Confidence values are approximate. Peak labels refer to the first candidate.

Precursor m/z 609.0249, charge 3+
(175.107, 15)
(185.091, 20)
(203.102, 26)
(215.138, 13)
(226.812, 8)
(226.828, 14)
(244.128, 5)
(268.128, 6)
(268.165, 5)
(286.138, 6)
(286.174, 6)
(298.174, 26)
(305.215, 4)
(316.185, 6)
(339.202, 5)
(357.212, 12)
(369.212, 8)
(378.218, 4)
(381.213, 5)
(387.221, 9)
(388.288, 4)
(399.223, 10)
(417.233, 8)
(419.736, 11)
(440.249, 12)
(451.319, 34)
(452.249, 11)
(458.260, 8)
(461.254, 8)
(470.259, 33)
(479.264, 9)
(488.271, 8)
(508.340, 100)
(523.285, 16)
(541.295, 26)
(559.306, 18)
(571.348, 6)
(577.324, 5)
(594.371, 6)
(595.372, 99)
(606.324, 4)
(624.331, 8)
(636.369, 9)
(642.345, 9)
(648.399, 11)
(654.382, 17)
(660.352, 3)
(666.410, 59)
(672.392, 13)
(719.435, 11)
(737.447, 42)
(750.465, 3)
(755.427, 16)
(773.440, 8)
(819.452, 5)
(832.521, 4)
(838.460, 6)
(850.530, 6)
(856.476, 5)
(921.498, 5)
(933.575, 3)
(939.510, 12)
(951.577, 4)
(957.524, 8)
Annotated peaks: y1 451.319; y2 508.340; y3 595.372; y4 666.410; y5 737.447; y6 850.530; y7 951.577; b2 203.102; b3 316.185; b4 417.233; b5 488.271; b6 559.306; b7 672.392; b8 773.440; y4-18 648.399; y5-18 719.435; y6-18 832.521; y7-18 933.575; b2-18 185.091; b3-18 298.174; b4-18 399.223; b5-18 470.259; b6-18 541.295; b7-18 654.382; b8-18 755.427; b9-18 856.476; b10-18 957.524; a2 175.107; int TL 215.138; int TAA 244.128; int LTA-18 268.165; int LTA 286.174; int LTAA 357.212; int TLTA 387.221; whole tag 305.215
Proposed peptide: TTLTAAITTTLAASGK[+304.2071] - 99%
Elemental formula: C73[13C]7H142N18[15N]2O27
Calculated monoisotopic mass: 1824.0529 Da
Mass error: -0.0 ppm
Backbone bonds with an ion: 14 of 15
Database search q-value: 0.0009
Protein's organism: Bdellovibrio bacteriovorus
Observed mass: 1824.053 Da
Stretches of unproven order: none

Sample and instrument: Enzyme: trypsin. Spectra from Orbitrap Fusion Lumos.